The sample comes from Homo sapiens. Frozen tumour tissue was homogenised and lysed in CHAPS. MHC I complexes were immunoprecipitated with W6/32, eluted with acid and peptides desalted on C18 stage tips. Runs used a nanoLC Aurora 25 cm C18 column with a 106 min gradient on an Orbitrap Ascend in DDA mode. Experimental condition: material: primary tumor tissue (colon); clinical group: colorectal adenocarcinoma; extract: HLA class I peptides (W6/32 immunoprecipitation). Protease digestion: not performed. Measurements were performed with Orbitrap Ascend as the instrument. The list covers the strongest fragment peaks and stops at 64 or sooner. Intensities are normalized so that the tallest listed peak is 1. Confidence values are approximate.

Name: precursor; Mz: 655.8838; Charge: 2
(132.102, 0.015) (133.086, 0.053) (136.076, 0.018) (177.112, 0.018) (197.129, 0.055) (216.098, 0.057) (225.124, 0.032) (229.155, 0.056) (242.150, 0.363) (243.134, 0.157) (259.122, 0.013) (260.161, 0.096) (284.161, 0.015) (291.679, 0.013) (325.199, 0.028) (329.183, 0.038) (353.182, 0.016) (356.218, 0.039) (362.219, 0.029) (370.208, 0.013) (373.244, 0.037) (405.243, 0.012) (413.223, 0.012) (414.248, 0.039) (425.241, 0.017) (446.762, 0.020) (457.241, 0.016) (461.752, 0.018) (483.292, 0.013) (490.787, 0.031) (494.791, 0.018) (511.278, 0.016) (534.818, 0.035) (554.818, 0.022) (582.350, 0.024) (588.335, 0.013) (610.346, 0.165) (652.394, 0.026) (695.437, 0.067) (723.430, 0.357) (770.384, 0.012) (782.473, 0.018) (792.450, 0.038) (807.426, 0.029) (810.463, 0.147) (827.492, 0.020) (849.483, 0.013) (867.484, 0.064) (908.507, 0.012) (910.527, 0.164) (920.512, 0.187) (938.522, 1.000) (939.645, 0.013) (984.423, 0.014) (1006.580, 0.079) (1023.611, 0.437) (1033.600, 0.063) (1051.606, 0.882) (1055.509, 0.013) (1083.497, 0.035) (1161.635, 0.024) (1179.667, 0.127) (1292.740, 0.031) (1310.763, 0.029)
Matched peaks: 938.52 = b8, 1051.61 = b9, 1023.61 = a9, 242.15 = y2-18, 723.43 = b6, 920.51 = b8-18, 610.35 = b5, 910.53 = a8, 243.13 = y2-17, 810.46 = b7, 1179.67 = b10, 260.16 = y2, 695.44 = a6, 1033.60 = b9-18, 216.10 = int(SQ), 356.22 = y3-17, 329.18 = int(LSQ), 792.45 = b7-18, 373.24 = y3, 362.22 = b6(2+), 1310.76 = precursor, 325.20 = b3, 652.39 = int(PRWVL), 582.35 = a5, 782.47 = y7-18, 511.28 = b4, 457.24 = int(SQLQ), 132.10 = y1, 588.34 = y5, 483.29 = y4-18, 370.21 = int(QLQ)
Hits: {"APRWVLSQLQL": "confident"}
Modified residues: none
Chemical formula: C61H99N17O15
Intensity explained: 84%
Residues the ladder does not order: A1-R3